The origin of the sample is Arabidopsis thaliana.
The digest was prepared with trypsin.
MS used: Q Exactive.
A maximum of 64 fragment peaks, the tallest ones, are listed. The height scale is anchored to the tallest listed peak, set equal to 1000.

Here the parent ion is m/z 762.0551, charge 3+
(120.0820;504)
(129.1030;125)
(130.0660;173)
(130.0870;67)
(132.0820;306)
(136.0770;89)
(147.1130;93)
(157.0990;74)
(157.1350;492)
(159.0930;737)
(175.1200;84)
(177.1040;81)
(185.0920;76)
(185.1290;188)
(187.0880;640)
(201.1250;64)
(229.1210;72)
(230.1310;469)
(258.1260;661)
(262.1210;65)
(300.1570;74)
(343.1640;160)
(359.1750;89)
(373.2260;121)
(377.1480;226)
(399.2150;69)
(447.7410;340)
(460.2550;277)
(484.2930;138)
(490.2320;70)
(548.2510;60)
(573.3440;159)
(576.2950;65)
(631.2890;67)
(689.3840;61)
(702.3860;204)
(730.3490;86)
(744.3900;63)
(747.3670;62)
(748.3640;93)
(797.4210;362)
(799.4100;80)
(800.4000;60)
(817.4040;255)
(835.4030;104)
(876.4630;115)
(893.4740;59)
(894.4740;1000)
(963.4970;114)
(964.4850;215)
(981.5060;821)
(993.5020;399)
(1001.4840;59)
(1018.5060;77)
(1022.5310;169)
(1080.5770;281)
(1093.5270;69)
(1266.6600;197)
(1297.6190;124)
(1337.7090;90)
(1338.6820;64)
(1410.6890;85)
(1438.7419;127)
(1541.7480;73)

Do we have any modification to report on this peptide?
None to report.

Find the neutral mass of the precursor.
Mass (neutral) 2283.143 Da, computed as (m/z − 1.00728) × 3.

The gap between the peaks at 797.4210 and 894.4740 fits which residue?
The residue matching the gap of 97.0530 is proline (P), residue mass 97.0528.

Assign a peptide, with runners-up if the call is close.
AWFNDLVTAWVSPPSEHTVK (near certain)

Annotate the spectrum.
147.11: y1
484.29: y4
797.42: y7
399.22: y7(2+)
894.47: y8
447.74: y8(2+)
981.51: y9
1080.58: y10
1266.66: y11
1438.74: y13
258.13: b2
1018.51: b9
129.10: y1-H2O
130.09: y1-NH3
876.46: y8-H2O
963.50: y9-H2O
964.49: y9-NH3
1001.48: b9-NH3
230.13: a2
157.10: int(SP-CO)
185.09: int(SP)
201.13: int(VT)
229.12: int(DL)
262.12: int(FN)
343.16: int(NDL)
359.18: int(TAW)
377.15: int(FND)
490.23: int(FNDL)
548.25: int(PPSEH)
120.08: imm(F)
159.09: imm(W)